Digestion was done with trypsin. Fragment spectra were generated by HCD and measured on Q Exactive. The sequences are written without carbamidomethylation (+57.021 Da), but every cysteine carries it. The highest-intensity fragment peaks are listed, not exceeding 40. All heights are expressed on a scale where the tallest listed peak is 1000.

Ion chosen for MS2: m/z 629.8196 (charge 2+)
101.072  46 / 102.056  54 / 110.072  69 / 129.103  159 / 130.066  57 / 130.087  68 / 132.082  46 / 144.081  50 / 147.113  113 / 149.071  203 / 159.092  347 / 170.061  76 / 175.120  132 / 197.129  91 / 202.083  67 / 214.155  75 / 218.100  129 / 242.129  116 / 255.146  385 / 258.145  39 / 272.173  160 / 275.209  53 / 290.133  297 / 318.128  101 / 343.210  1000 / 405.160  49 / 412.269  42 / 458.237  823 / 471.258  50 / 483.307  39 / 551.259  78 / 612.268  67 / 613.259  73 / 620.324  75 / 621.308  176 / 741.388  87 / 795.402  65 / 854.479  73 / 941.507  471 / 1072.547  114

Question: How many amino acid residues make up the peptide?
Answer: It has 10 residues.

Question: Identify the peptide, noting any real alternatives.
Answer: WMSLEEAHKK (99%)

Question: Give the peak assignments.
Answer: E immonium (102.056), H immonium (110.072), y1-H2O (129.103), y1-NH3 (130.087), y1 (147.113), W immonium (159.092), y2 (275.209), a2 (290.133), b2 (318.128), b3 (405.160), y3 (412.269), y8++ (471.258), y4 (483.307), p-NH3++ (621.308), y6 (741.388), y7 (854.479), y8 (941.507), y9 (1072.547)